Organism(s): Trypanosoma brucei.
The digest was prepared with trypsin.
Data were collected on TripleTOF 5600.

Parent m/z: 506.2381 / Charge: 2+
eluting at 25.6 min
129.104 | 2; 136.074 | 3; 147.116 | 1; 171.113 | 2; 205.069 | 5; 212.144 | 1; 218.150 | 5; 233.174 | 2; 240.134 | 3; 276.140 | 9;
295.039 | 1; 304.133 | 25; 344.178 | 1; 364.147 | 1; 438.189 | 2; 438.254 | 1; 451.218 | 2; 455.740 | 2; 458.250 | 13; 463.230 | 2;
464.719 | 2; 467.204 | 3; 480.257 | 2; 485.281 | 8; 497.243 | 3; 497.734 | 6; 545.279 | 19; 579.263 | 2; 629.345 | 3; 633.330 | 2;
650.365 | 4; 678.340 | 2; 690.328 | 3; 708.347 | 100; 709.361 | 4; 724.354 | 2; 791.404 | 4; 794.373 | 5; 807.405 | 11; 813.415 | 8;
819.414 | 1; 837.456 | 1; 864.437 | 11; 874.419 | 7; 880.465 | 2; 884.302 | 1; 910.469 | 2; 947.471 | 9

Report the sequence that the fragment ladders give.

The precursor is at m/z 506.2381, its charge is 2+, and its neutral mass is 1010.462 Da.

Series: y; read from: C-terminus; start: water plus a proton (19.018):
y 458.250: +439.232 = a gap, not read here
y 545.279: +87.029 = S
y 708.347: +163.068 = Y
y 807.405: +99.058 = V
y 864.437: +57.032 = G
MH+ - last y ion: 147.03 = M(+15.99)

From a start of one proton (1.007), the b ions read from the N-terminal end:
b2 205.069: +204.062 = a gap that may be G + M(+15.99) (this step gives no order)
b3 304.133: +99.064 = V
b4 467.204: +163.071 = Y

Result: M[Oxidation]GVYS[gap 439.232], incomplete where a mass is shown.

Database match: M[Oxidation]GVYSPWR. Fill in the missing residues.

439.232: PWR, 439.233 by calculation
Its calculated mass is 1010.464 Da, and the precursor gives 1010.462.

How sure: almost certain
Annotated peaks:
ion	m/z
imm Y	136.074
b2	205.069
b3-64	240.134
a3	276.140
b3	304.133
y2-17	344.178
y3	458.250
b4	467.204
prec-18^2	497.243
prec-17^2	497.734
y4	545.279
y5-18	690.328
y5	708.347
y5 iso1	709.361
y6	807.405
y7	864.437